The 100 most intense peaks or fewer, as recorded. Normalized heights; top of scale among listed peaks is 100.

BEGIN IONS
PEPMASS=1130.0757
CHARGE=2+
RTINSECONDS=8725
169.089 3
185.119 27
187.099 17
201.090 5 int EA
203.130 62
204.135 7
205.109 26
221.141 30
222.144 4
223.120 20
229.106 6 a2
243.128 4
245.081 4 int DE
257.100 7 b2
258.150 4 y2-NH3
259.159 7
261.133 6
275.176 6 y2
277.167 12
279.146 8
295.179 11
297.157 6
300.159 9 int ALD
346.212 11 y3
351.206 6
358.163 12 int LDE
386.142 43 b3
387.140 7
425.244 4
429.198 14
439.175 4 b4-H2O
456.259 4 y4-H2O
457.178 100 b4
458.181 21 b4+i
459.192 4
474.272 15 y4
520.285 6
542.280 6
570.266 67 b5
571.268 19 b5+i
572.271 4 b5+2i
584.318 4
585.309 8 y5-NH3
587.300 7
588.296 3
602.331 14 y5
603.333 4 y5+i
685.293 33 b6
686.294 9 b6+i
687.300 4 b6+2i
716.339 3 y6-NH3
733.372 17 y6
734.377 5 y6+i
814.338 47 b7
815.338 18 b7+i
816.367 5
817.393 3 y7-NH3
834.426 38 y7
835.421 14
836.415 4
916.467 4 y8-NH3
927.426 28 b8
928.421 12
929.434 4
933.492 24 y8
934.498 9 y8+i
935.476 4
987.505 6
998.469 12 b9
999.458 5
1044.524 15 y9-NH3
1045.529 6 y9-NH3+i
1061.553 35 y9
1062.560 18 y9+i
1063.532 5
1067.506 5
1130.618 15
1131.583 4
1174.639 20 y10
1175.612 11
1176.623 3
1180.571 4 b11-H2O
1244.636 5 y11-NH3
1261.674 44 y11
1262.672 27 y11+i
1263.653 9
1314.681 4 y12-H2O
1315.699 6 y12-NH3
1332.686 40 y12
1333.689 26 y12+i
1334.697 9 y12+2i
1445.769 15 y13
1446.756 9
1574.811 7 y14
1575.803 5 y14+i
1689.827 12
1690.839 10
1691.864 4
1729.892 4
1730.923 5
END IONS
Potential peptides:
1. C(+39.99)IEALDELASLQVTMQQAQK	40%
Neutral mass: 2258.137 Da

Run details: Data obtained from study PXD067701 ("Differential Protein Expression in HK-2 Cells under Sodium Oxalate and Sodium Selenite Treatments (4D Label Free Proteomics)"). Origin (species): Homo sapiens. Sample details: strain: HK-2; material: cells; treatment: sodium oxalate. The digesting enzyme was trypsin. The spectra come from Q Exactive, and fragmentation was by HCD.